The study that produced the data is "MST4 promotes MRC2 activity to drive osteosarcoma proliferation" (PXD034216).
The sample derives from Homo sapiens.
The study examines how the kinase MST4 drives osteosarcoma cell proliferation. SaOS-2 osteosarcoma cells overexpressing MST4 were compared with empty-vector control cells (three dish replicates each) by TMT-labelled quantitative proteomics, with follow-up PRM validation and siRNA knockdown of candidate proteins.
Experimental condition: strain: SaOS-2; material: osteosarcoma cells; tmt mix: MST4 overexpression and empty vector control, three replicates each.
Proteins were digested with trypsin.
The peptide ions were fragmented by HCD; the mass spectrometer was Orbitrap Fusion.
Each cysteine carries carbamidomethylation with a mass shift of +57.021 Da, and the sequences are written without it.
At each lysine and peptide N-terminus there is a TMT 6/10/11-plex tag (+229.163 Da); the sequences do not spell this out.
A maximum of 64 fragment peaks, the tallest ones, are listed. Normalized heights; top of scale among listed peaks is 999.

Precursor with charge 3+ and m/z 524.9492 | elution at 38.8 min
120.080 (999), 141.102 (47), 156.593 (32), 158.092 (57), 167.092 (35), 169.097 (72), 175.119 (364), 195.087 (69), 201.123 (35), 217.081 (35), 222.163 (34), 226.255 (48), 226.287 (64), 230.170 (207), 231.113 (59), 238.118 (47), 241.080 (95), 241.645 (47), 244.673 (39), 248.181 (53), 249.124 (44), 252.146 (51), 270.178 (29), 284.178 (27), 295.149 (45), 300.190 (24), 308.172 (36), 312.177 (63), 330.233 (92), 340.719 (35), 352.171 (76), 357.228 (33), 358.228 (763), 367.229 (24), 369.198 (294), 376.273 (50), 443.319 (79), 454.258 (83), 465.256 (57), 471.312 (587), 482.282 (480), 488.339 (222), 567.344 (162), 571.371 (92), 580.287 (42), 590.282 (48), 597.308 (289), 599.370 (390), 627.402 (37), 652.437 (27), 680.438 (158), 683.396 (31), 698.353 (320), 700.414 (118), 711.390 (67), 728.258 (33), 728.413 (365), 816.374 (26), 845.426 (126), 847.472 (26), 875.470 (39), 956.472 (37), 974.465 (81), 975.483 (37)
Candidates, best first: {"QLQEFTDLGHR": "99%"}
Calculated monoisotopic mass: 1571.8259 Da
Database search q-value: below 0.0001
Protein match: Protein phosphatase 1 regulatory subunit 37 (PPP1R37, O75864)
Location: 98-108
Protein's organism: Homo sapiens
Annotated peaks:
120.080 999 Imm-F
141.102 47 n/a
156.593 32 y2^2
158.092 57 y1-NH3
167.092 35 int. GH-CO
169.097 72 n/a
175.119 364 y1
195.087 69 int. GH
201.123 35 n/a
217.081 35 int. TD
222.163 34 n/a
226.255 48 n/a
226.287 64 n/a
230.170 207 whole tag
231.113 59 int. FT-H2O
238.118 47 n/a
241.080 95 n/a
241.645 47 y4^2
244.673 39 n/a
248.181 53 n/a
249.124 44 int. FT
252.146 51 n/a
270.178 29 n/a
284.178 27 n/a
295.149 45 y2-NH3
300.190 24 n/a
308.172 36 int. LGH
312.177 63 y2
330.233 92 a1
340.719 35 n/a
352.171 76 y3-NH3
357.228 33 n/a
358.228 763 b1
367.229 24 n/a
369.198 294 y3
376.273 50 n/a
443.319 79 a2
454.258 83 n/a
465.256 57 y4-NH3
471.312 587 b2
482.282 480 y4
488.339 222 n/a
567.344 162 n/a
571.371 92 a3
580.287 42 y5-NH3
590.282 48 n/a
597.308 289 y5
599.370 390 b3
627.402 37 n/a
652.437 27 n/a
680.438 158 n/a
683.396 31 n/a
698.353 320 y6
700.414 118 a4
711.390 67 b4-NH3
728.258 33 n/a
728.413 365 b4
816.374 26 n/a
845.426 126 y7
847.472 26 n/a
875.470 39 n/a
956.472 37 n/a
974.465 81 y8
975.483 37 n/a